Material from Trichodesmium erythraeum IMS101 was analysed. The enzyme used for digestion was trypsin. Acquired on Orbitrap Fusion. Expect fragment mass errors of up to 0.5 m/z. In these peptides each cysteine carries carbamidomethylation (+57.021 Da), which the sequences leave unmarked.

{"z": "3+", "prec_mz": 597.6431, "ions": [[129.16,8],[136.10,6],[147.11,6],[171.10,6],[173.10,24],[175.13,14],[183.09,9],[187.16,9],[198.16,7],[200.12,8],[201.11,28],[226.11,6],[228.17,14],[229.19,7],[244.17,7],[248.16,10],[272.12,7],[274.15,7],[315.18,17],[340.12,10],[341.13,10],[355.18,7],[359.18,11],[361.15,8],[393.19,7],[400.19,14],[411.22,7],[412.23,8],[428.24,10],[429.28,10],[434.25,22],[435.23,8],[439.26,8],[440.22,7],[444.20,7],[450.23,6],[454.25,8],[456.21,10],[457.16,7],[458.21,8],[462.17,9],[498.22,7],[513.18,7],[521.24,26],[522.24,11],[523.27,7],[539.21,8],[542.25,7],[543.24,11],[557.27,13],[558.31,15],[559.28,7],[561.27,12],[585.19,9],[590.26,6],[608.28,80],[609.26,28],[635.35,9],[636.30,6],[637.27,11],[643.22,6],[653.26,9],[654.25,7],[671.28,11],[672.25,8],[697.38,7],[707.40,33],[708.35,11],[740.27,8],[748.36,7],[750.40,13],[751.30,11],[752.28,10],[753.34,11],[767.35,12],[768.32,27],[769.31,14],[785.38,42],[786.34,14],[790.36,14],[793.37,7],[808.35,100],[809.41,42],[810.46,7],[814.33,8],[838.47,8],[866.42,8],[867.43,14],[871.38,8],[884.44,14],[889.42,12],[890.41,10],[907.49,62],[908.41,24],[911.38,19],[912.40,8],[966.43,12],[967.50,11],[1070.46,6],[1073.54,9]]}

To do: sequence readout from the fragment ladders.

Neutral mass 1789.907 Da (precursor m/z 597.6431, 3+).

y ladder as read from the C-terminus, with water plus a proton (19.018) as the base:
y1 147.11: +128.09 = K/Q
y2 248.16: +101.05 = T
y(n) 434.25: +186.09 = a gap that may be W, or A + D, or E + G, or S + V (this step gives no order)
y(n) 521.24: +86.99 = S
y(n) 608.28: +87.04 = S
y(n) 707.40: +99.12 = V
y(n) 808.35: +100.95 = T
y(n) 907.49: +99.14 = V
From the last y ion up to MH+: 883.42 = an unresolved gap

b ladder, starting at 1.007 for a proton, read from the N-terminus:
b2 201.11: +200.10 = a gap that may be A + E, or L/I + S, or T + V (this step gives no order)
b3 315.18: +114.07 = N
b4 428.24: +113.06 = L/I
b5 557.27: +129.03 = E
b6 671.28: +114.01 = N
b7 785.38: +114.10 = N
b8 884.44: +99.06 = V

Combined: [200.10]NLENNVVTVSS[186.09]T(K/Q). These steps give only the mass of each gap. Each L may be isoleucine.

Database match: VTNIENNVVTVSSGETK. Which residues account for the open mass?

200.10 = VT (calculated 200.116)
186.09 = GE (calculated 186.064)
The peptide's calculated mass is 1789.906 Da.

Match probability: 0.99
Annotation: 147.11 -> y1; 248.16 -> y2; 434.25 -> y4; 521.24 -> y5; 608.28 -> y6; 707.40 -> y7; 808.35 -> y8; 907.49 -> y9; 454.25 -> y9++; 561.27 -> y11++; 201.11 -> b2; 315.18 -> b3; 428.24 -> b4; 557.27 -> b5; 671.28 -> b6; 785.38 -> b7; 884.44 -> b8; 543.24 -> b10++; 129.16 -> y1-H2O; 359.18 -> y3-H2O; 590.26 -> y6-H2O; 183.09 -> b2-H2O; 411.22 -> b4-NH3; 767.35 -> b7-H2O; 768.32 -> b7-NH3; 866.42 -> b8-H2O; 173.10 -> a2; 435.23 -> y4 isotope; 522.24 -> y5 isotope; 609.26 -> y6 isotope; 708.35 -> y7 isotope; 769.31 -> b7-NH3 isotope; 786.34 -> b7 isotope; 809.41 -> y8 isotope; 908.41 -> y9 isotope